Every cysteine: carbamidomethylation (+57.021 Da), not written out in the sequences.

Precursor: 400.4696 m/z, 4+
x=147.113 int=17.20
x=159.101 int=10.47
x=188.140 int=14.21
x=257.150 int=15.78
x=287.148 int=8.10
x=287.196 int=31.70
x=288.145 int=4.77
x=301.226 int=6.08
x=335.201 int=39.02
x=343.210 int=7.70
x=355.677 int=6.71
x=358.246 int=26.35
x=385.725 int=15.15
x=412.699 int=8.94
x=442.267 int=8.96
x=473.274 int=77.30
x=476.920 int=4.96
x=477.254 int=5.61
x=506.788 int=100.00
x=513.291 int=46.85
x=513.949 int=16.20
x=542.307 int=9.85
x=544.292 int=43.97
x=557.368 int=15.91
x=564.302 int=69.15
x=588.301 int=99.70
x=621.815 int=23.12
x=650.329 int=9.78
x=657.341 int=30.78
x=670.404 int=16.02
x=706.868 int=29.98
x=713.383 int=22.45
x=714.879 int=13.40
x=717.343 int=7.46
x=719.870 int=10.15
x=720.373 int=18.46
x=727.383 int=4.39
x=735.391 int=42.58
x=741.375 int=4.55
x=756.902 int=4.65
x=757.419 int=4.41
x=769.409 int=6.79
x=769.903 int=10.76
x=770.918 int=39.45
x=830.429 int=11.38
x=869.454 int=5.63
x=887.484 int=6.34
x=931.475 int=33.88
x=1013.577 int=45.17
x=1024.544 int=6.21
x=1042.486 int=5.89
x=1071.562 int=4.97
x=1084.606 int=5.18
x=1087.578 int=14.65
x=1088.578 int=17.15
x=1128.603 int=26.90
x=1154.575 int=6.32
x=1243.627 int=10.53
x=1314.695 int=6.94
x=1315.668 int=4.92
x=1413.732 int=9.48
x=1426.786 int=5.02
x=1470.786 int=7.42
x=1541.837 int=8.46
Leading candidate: AVLGDDEITREPRK [confident]
Theoretical neutral mass: 1597.8424 Da
Backbone bonds with an ion: 11 of 13
Source protein: Disks large homolog 1 (Dlg1, Q811D0)
Position in protein: 453-466
Organism: Mus musculus
Precursor neutral mass: 1597.849 Da
Annotation: y1 at 147.113 | y11 at 1315.668 | z2 at 287.196 | z4 at 513.291 | z4^2 at 257.150 | z5^2 at 335.201 | z6^2 at 385.725 | z7^2 at 442.267 | z8^2 at 506.788 | z9^2 at 564.302 | z10^2 at 621.815 | z11^2 at 650.329 | z12^2 at 706.868 | c2 at 188.140 | c3 at 301.226 | c4 at 358.246 | c5 at 473.274 | c6 at 588.301 | c7 at 717.343 | c8 at 830.429 | c9 at 931.475 | c10 at 1087.578 | c10^2 at 544.292 | c12^2 at 657.341 | c13^2 at 735.391 | z5+H at 670.404 | z8+H at 1013.577 | z9+H at 1128.603 | z10+H at 1243.627 | z12+H at 1413.732 | c10 M+1 at 1088.578

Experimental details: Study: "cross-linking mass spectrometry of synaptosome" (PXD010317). Sample: Mus musculus. Digested with trypsin. The mass spectrometer used was LTQ Orbitrap Elite, with ETD as the fragmentation method.